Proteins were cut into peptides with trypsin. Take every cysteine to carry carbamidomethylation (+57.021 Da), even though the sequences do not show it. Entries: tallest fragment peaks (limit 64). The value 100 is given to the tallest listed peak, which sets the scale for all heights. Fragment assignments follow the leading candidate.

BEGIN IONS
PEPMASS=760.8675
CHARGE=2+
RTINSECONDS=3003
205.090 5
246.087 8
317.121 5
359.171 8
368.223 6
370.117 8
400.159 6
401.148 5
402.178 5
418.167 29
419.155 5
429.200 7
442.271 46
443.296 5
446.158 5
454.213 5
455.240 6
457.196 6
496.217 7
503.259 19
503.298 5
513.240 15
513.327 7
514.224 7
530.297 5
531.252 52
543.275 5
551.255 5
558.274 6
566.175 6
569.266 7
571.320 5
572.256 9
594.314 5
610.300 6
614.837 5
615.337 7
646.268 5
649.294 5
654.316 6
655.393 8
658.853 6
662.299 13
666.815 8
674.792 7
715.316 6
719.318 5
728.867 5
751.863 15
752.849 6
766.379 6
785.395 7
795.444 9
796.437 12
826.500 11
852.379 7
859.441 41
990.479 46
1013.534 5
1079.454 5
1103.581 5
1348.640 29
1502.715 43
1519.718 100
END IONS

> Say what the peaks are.
int. MNL = 359.171; y3-NH3+ = 368.223; b4-H2O+ = 400.159; b4-NH3+ = 401.148; b4+ = 418.167; y4+ = 442.271; a5+ = 503.259; b5-H2O+ = 513.240; b5-NH3+ = 514.224; b5+ = 531.252; y6+ = 655.393; b6+ = 662.299; b7+ = 719.318; prec-CH4SO++ = 728.867; prec-H2O++ = 751.863; y7-NH3+ = 785.395; y8-CH4SO+ = 795.444; y8+ = 859.441; y9+ = 990.479; b10+ = 1079.454; y10+ = 1103.581; y12+ = 1348.640

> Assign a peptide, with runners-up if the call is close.
TAMNLMGM(ox)NVGPLR (99%)

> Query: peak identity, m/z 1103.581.
For m/z 1103.581, the assignment is y10+: the last 10 residues (LMGMNVGPLR), charge 1+.